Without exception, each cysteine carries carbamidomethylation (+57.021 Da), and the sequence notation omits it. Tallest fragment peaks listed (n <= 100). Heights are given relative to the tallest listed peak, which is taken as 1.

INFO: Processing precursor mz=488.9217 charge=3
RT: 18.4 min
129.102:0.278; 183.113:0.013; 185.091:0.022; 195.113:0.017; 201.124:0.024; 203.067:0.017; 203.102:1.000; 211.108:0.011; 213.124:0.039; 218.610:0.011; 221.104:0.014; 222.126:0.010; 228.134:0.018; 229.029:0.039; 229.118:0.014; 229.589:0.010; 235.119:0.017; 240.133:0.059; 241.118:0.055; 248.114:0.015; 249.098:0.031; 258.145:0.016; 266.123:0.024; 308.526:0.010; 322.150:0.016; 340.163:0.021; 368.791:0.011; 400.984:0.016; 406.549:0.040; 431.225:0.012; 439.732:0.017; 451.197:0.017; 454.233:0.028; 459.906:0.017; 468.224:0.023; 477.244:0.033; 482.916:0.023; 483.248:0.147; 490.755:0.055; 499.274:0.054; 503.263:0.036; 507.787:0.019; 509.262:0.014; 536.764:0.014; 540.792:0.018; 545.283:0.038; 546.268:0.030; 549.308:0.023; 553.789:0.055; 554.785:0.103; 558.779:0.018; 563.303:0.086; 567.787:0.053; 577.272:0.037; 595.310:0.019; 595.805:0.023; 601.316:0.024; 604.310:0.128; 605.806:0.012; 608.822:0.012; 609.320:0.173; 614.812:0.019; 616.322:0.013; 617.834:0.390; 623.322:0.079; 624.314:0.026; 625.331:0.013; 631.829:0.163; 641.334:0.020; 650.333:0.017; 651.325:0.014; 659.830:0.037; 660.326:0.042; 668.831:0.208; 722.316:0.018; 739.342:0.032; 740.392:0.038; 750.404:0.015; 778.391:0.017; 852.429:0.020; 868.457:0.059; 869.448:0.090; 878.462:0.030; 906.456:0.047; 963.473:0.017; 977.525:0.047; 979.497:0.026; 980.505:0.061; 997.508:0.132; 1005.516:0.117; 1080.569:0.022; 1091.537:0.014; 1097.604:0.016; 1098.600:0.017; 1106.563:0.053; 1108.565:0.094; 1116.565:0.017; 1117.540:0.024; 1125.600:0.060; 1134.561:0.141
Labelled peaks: 203.102 -> y2 +PS | 340.163 -> y3 +H | 468.224 -> y4 +Q | 739.342 -> y6 +RD | 852.429 -> y7 +I | 980.505 -> y8 +Q | 490.755 -> y8(2+) | 1108.565 -> y9 +Q | 554.785 -> y9(2+) | 604.310 -> y10(2+) +V | 668.831 -> y11(2+) +E | 258.145 -> b2 +KE | 499.274 -> b8(2+) | 1125.600 -> b9 +Q | 563.303 -> b9(2+) | 631.829 -> b10(2+) +H | 185.091 -> y2-18 | 322.150 -> y3-18 | 451.197 -> y4-17 | 722.316 -> y6-17 | 963.473 -> y8-17 | 1091.537 -> y9-17 | 546.268 -> y9-17(2+) | 595.805 -> y10-17(2+) | 659.830 -> y11-18(2+) | 660.326 -> y11-17(2+) | 240.133 -> b2-18 | 241.118 -> b2-17 | 595.310 -> b5-18 | 623.322 -> b10-17(2+) | 1097.604 -> a9 | 482.916 -> parent-18(3+) | 483.248 -> parent-17(3+) | 201.124 -> int. EV-28 | 211.108 -> int. EV-18 | 228.134 -> int. VQ | 229.118 -> int. EV | 235.119 -> int. HP | 266.123 -> int. QH | 1098.600 -> a9 iso1
Call: KEVQQIRDQHPS 99%
Mods: none
Intensity explained: 52%
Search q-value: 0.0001
Protein match: Microtubule-associated protein 1 light chain 3 alpha (MAP1LC3A, Q9H492)
Protein positions: 18-29
Observed mass: 1463.743 Da
Order taken from the database: R7-D8, P11-S12

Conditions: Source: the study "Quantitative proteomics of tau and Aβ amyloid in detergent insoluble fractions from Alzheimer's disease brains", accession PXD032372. The biological source of the sample is Homo sapiens. Sample conditions: material: frontal cortex; clinical group: Alzheimer's disease. Digestion of the proteins employed Lys-N. Acquisition: HCD on Orbitrap Eclipse.